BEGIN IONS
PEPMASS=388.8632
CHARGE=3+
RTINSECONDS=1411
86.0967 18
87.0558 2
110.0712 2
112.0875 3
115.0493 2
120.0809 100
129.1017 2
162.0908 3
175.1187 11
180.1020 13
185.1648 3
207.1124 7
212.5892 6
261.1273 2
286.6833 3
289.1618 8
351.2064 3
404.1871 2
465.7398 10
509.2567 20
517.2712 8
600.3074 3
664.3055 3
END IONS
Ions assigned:
175.1187: y1
286.6833: y4^2
351.2064: y5^2
465.7398: y7^2
509.2567: y8^2
207.1124: a2
86.0967: immonium L/I
87.0558: immonium N
112.0875: immonium R-NH3
120.0809: immonium F
Candidates, best first:
* FSNDELRQR [very strong, 99%]
Mods: none | Chemical formula: C48H77N17O17 | Calculated monoisotopic mass: 1163.5683 Da | Mass error: -0.5 ppm | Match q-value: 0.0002 | Observed mass: 1163.568 Da | Residues whose order the peaks leave open: N3-D4, L6-Q8

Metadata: This one is from Microbacterium sp. Sample conditions: strain: Viu2A. Proteins were digested with trypsin. MS instrument: Q Exactive HF.